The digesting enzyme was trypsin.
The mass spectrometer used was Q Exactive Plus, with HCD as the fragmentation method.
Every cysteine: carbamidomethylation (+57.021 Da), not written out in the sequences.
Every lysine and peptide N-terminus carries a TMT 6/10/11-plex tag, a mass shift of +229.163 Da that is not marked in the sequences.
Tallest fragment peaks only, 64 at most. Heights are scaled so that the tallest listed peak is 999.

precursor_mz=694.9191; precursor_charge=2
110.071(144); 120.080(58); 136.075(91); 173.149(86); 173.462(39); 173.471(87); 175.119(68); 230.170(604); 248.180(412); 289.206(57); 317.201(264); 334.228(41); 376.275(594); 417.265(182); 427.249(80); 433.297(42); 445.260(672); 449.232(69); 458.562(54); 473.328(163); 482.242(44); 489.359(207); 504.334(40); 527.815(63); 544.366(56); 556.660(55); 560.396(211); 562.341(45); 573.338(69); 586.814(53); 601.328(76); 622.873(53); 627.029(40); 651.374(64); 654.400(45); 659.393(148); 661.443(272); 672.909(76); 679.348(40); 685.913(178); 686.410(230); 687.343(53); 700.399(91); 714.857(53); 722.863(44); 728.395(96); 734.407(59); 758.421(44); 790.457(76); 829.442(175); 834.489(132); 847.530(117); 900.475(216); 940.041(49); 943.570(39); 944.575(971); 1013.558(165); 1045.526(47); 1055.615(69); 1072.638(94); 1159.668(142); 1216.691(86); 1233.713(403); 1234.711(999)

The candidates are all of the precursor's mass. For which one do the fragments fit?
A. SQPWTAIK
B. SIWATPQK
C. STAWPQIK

(A)

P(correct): 99%
Assignments: 944.575 = y6, 445.260 = b2, 230.170 = tag ion, 376.275 = y1, 661.443 = y4, 317.201 = b1, 686.410 = p-17^2, 900.475 = b6, 560.396 = y3, 489.359 = y2, 417.265 = a2, 685.913 = p-18^2, 829.442 = b5, 1013.558 = b7, 847.530 = y5, 728.395 = b4, 1072.638 = y7, 700.399 = a4, 427.249 = b2-18, 1055.615 = y7-17, 527.815 = y7-18^2, 289.206 = a1